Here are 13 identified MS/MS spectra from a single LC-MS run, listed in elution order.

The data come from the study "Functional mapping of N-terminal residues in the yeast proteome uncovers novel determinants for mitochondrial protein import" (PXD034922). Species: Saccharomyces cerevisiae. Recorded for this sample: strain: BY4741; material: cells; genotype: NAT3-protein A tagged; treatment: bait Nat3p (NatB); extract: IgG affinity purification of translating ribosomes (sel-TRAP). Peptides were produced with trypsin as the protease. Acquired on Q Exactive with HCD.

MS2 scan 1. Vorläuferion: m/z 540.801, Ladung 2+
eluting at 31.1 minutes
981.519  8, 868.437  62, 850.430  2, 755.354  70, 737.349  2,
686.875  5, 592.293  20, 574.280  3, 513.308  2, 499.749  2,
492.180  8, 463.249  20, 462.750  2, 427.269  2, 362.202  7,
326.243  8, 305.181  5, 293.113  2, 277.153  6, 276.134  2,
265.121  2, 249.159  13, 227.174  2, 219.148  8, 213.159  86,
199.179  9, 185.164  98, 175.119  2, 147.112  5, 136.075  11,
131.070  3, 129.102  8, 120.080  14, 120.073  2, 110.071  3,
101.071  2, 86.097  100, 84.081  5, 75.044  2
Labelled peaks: y1 +K at 147.11, y3 +SA at 305.18, y4 +G at 362.20, y5 +T at 463.25, y6 +E at 592.29, y7 +Y at 755.35, y8 +I at 868.44, y9 +L at 981.52, b2 +VL at 213.16, b3 +I at 326.24, y1-H2O at 129.10, y6-H2O at 574.28, y7-H2O at 737.35, y8-H2O at 850.43, a2 at 185.16, int. LI-CO at 199.18, int. LI at 227.17, int. IY-CO at 249.16, int. IY at 277.15, int. YE at 293.11, imm(K-NH3) at 84.08, imm(L/I) at 86.10, imm(Y) at 136.08
Proposed sequence: VLIYETGSAK
Est. probability: 99%
Modifications: none
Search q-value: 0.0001
Protein: Protein MAK11 (MAK11, P20484)
Order not fixed by the main ion series: S8-A9

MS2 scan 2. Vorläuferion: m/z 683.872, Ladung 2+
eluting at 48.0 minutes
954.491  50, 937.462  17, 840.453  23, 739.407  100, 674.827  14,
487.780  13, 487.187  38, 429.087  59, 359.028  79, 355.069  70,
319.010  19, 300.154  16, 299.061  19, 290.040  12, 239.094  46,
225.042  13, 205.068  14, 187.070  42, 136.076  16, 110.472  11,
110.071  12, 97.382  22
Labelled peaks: y7 at 739.41, y8 +T at 840.45, y9 +N at 954.49, b2 +EG at 187.07, b3 +L at 300.15, y9-NH3 at 937.46
Proposed sequence: EGLLNTPPIEGAR
Est. probability: 90%
Modifications: none
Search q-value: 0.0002
Protein: 1-phosphatidylinositol 3-phosphate 5-kinase FAB1 (FAB1, P34756)
Order not fixed by the main ion series: E1-G2, P7-R13

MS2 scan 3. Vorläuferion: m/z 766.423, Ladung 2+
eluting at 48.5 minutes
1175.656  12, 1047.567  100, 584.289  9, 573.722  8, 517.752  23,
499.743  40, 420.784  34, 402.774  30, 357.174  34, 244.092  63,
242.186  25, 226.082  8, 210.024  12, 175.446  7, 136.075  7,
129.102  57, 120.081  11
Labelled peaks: y9 at 1047.57, y10 +K at 1175.66, b2 +NE at 244.09, b3 +L at 357.17, y1-H2O at 129.10, y2-H2O at 242.19, b2-H2O at 226.08, imm(F) at 120.08
Proposed sequence: NELKPELEATFLK
Est. probability: 90%
Modifications: none
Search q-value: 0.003
Protein: U3 small nucleolar RNA-associated protein 22 (UTP22, P53254)
Order not fixed by the main ion series: N1-E2, P5-K13

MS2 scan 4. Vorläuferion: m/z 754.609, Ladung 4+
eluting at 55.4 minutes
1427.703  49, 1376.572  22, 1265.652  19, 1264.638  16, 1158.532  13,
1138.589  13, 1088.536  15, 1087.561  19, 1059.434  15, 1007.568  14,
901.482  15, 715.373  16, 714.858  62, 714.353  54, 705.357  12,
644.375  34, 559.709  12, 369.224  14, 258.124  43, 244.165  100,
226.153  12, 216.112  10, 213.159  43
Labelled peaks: y2 +PK at 244.17, y7 at 644.38, y9 +WA at 901.48, y11 +GE at 1087.56, y14 +PGW at 1427.70, y14^2+ at 714.35, b2 +VI at 213.16, b9 at 1059.43, b10 +V at 1158.53, y2-H2O at 226.15, y14-H2O^2+ at 705.36, int. WA at 258.12, y14^2+ 13C at 714.86
Proposed sequence: VIDDEDDKEVDTTLPGWGEWAGAGSKPK
Est. probability: 90%
Modifications: none
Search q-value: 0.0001
Protein: U3 small nucleolar RNA-associated protein 14 (UTP14, Q04500)
Order not fixed by the main ion series: V1-I2, D3-E9, D11-L14, P15-W17, G18-E19, W20-A21, G22-K26, P27-K28

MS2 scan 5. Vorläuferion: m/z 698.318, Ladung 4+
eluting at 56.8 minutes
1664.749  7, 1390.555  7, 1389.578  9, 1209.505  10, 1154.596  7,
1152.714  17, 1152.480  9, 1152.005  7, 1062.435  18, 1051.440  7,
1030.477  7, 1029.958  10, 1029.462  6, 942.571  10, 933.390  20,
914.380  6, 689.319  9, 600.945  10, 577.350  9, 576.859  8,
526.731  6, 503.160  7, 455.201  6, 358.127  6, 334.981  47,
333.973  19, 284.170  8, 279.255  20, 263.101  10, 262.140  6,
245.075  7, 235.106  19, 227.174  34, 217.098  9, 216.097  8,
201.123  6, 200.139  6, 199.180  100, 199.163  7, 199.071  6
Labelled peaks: y2 +HK at 284.17, y5 +EEF at 689.32, y7 +DE at 933.39, y8 +E at 1062.44, y14^3+ at 600.95, y17^2+ +GEA at 1029.46, b2 +LI at 227.17, a2 at 199.18, int. EDEE at 503.16, y17^2+ 13C at 1029.96
Proposed sequence: LIFDDEGEAHPVYELEDEEEFHK
Est. probability: 90%
Modifications: none
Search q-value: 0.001
Protein: ATP-dependent RNA helicase HCA4 (HCA4, P20448)
Order not fixed by the main ion series: F3-E6, G7-A9, H10-L15, D17-E18, E19-F21, H22-K23

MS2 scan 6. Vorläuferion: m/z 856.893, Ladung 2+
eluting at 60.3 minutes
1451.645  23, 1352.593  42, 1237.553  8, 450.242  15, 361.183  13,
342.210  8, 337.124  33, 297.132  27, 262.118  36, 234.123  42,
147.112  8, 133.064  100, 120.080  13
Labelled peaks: y3 +FQR at 450.24, y10 at 1237.55, y11 +D at 1352.59, y12 +V at 1451.65, b2 +NF at 262.12, b3 +V at 361.18, a2 at 234.12, imm(F) at 120.08
Proposed sequence: NFVDDSEEDVIFQR
Est. probability: 90%
Modifications: none
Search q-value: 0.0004
Protein: Protein ROD1 (ROD1, Q02805)
Order not fixed by the main ion series: N1-F2, D5-I11, F12-R14

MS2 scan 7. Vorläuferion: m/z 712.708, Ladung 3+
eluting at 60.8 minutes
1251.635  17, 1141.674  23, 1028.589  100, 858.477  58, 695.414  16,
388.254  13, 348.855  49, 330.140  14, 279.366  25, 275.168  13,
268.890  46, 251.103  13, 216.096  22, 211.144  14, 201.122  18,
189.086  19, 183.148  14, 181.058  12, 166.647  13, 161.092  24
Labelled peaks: y2 +QK at 275.17, y3 +I at 388.25, y6 +GHI at 695.41, y7 +Y at 858.48, y9 +GI at 1028.59, y10 +L at 1141.67, b2 +ST at 189.09, a2 at 161.09, int. SQ at 216.10, int. YS at 251.10, int. SQN at 330.14
Proposed sequence: STSQNYSNLLGIYGHIIQK
Est. probability: 90%
Modifications: none
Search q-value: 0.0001
Protein: Protein STU2 (STU2, P46675)
Order not fixed by the main ion series: S1-T2, S3-L9, G11-I12, G14-I16, Q18-K19

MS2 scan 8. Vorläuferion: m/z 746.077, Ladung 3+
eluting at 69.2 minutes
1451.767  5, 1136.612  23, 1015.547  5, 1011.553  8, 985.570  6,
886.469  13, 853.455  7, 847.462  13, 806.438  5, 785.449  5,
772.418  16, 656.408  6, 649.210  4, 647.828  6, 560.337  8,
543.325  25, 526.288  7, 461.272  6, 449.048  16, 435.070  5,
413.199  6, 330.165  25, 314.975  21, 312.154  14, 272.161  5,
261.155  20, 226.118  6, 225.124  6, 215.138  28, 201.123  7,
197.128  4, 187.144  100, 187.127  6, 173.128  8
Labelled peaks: y2 +NK at 261.16, y4 +SI at 461.27, y5 +V at 560.34, y7 +PD at 772.42, y8 +N at 886.47, y10 +HL at 1136.61, y13 +TTL at 1451.77, y18^2+ at 1011.55, b2 +TL at 215.14, b3 +D at 330.17, b7 at 785.45, y5-NH3^2+ at 272.16, b2-H2O at 197.13, b3-H2O at 312.15, b4-H2O at 413.20, b5-H2O at 526.29, a2 at 187.14, int. SI-CO at 173.13, int. SI at 201.12
Proposed sequence: TLDTLLQTTLHLNPDVSINK
Est. probability: 90%
Modifications: none
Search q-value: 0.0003
Protein: Vacuolar protein sorting-associated protein 35 (VPS35, P34110)
Order not fixed by the main ion series: T1-L2, T4-Q7, T8-L10, H11-L12, P14-D15, S17-I18, N19-K20

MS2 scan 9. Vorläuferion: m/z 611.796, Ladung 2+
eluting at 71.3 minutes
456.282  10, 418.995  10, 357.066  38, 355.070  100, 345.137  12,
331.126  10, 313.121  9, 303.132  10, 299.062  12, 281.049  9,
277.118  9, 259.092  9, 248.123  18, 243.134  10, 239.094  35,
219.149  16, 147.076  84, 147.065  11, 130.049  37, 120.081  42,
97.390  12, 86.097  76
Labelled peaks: y1 +Q at 147.08, y2 +T at 248.12, b2 +EF at 277.12, y1-NH3 at 130.05, y3-H2O at 345.14, int. LE at 243.13, int. EE at 259.09, imm(L/I) at 86.10, imm(F) at 120.08
Proposed sequence: EFLEEIVDTQ
Est. probability: 90%
Modifications: none
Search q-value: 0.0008
Protein: SAGA complex subunit SUS1 (SUS1, Q6WNK7)
Order not fixed by the main ion series: E1-F2, L3-D8

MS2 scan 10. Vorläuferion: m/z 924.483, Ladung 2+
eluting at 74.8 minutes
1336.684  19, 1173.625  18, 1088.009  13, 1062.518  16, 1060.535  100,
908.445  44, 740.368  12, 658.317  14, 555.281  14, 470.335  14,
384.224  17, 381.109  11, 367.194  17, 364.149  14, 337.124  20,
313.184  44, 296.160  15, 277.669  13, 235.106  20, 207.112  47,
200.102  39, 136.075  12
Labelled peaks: y9 at 1060.54, y10 +L at 1173.63, y11 +Y at 1336.68, b2 +QA at 200.10, b3 +L at 313.18, b4 +A at 384.22, b3-NH3 at 296.16, b4-NH3 at 367.19, b6-NH3 at 658.32, int. PSLEQ at 555.28, imm(Y) at 136.08
Proposed sequence: QALAQYLPSLEQIMDK
Est. probability: 90%
Modifications: none
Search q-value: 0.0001
Protein: C-22 sterol desaturase ERG5 (ERG5, P54781)
Order not fixed by the main ion series: Q1-A2, P8-K16

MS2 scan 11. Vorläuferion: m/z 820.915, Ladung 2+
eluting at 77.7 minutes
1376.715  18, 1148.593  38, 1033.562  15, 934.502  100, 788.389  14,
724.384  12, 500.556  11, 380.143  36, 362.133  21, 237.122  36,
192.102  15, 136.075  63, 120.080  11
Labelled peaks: y7 at 934.50, y8 +V at 1033.56, y9 +D at 1148.59, y11 +DI at 1376.72, b3 +YTD at 380.14, b3-H2O at 362.13, a2 at 237.12, int. PLDWLY at 788.39, imm(Y) at 136.08
Proposed sequence: YTDIDVPLDWLYK
Est. probability: 90%
Modifications: none
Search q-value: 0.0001
Protein: HMG2-induced ER-remodeling protein 1 (HER1, Q12276)
Order not fixed by the main ion series: Y1-T2, P7-K13

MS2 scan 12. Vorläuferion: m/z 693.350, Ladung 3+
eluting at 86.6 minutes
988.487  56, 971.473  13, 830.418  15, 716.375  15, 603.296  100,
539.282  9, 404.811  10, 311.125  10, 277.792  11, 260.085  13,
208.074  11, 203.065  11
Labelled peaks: y5 at 603.30, y6 +I at 716.38, y7 +N at 830.42, y9 +GT at 988.49, b2 +SD at 203.07, b3 +G at 260.09, y9-NH3 at 971.47
Proposed sequence: SDGLSALAEFVGTNIGANWR
Est. probability: 90%
Modifications: none
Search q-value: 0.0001
Protein: DNA polymerase epsilon subunit B (DPB2, P24482)
Order not fixed by the main ion series: S1-D2, L4-V11, G12-T13, G16-R20

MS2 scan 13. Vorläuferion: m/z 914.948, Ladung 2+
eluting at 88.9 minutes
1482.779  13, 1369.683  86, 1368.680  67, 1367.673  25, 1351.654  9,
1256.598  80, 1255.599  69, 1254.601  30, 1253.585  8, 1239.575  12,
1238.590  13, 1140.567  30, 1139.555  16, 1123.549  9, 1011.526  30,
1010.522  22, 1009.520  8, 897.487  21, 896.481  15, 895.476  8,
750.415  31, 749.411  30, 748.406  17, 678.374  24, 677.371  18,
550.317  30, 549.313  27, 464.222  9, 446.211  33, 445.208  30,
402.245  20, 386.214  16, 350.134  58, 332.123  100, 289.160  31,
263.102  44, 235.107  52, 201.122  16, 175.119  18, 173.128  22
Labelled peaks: y1 +R at 175.12, y2 +N at 289.16, y3 +L at 402.25, y4 +F at 549.31, y5 +Q at 677.37, y6 +A at 748.41, y7 +F at 895.48, y8 +N at 1009.52, y10 +DE at 1253.59, b2 +DF at 263.10, b3 +S at 350.13, b3-H2O at 332.12, b4-H2O at 445.21, a2 at 235.11
Proposed sequence: DFSILDENFAQFLNR
Est. probability: 99%
Modifications: none
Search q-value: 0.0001
Protein: N-terminal acetyltransferase B complex subunit MDM20 (MDM20, Q12387)
Order not fixed by the main ion series: D1-F2, D6-E7